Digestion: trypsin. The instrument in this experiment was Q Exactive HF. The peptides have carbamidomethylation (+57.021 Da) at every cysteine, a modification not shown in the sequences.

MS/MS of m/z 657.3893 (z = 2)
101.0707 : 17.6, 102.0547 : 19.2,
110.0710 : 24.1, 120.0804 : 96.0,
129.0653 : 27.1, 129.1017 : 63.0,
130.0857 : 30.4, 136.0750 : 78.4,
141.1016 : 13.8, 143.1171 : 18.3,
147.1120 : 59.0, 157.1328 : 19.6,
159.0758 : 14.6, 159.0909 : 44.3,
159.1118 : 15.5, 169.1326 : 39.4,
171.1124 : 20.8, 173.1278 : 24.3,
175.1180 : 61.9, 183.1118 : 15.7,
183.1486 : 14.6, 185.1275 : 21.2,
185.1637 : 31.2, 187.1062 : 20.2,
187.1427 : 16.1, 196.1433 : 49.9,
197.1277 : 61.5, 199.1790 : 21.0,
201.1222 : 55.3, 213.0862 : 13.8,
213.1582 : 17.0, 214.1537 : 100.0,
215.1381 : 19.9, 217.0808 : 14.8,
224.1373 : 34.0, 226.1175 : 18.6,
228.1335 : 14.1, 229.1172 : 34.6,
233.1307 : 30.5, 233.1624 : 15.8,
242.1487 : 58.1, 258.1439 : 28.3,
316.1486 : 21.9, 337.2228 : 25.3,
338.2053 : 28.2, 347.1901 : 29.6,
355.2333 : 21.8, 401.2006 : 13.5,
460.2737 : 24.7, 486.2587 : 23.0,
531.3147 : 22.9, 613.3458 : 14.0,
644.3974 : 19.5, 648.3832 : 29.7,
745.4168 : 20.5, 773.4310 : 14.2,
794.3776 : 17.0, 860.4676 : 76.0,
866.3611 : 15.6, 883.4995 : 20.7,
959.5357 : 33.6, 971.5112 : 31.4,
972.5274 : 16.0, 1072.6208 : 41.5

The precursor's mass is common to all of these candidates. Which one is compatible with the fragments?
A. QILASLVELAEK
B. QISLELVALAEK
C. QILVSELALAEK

C (QILVSELALAEK). A count of matched b and y ions gives 7 for A, 6 for B and 11 for C.

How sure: almost certain
Identified fragments: a1 (101.0707); E immonium (102.0547); y1-H2O (129.1017); y1-NH3 (130.0857); y1 (147.1120); a2 (214.1537); b2-H2O (224.1373); b2 (242.1487); y2-H2O (258.1439); internal VSE (316.1486); b3-H2O (337.2228); b3-NH3 (338.2053); y3 (347.1901); b3 (355.2333); internal SELA (401.2006); y4 (460.2737); y5 (531.3147); y6 (644.3974); precursor-H2O²⁺ (648.3832); y7 (773.4310); y8 (860.4676); y9 (959.5357); y10 (1072.6208)